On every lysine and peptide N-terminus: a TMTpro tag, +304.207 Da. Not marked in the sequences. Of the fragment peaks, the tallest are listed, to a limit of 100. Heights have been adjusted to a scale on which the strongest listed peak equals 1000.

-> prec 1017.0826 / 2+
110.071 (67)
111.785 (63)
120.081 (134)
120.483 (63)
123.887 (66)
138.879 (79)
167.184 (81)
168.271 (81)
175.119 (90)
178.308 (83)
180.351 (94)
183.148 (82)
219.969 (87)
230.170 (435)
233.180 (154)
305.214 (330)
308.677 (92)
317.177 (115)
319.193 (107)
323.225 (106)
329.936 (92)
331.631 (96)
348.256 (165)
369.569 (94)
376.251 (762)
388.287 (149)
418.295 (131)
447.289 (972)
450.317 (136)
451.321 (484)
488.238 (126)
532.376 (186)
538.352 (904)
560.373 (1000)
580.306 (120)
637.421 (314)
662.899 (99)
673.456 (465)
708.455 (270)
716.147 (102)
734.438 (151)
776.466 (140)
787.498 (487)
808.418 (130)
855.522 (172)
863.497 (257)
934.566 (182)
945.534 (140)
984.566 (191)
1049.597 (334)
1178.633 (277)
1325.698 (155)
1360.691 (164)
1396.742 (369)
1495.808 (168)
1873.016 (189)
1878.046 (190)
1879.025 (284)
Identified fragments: 120.081 immonium F, 305.214 intact tag, 348.256 a1, 376.251 b1, 447.289 b2, 451.321 y1, 532.376 a3, 538.352 y2, 560.373 b3, 637.421 y3, 673.456 b4, 708.455 y4, 787.498 b5, 855.522 y5, 934.566 b6, 984.566 y6, 1049.597 b7, 1178.633 b8, 1325.698 b9, 1360.691 y9, 1396.742 b10, 1495.808 b11
Likeliest peptide: AALLNFDEFAVSK (prob. 0.99)
PTMs: only the fixed ones
Calculated monoisotopic mass: 2032.1490 Da
Precursor mass error: +0.8 ppm
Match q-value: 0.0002
From protein: FH1/FH2 domain-containing protein 1 (Fhod1, Q6P9Q4)
Residues: 750-762
Protein's organism: Mus musculus
Residues whose order the peaks leave open: none

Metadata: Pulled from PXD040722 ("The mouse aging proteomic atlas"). This one is from Mus musculus. The sample: strain: C57BL/6J; genotype: wild type; mixed in run: ages 6, 15, 24 and 30 months. Digestion of the proteins employed trypsin. Measured on Orbitrap Fusion Lumos.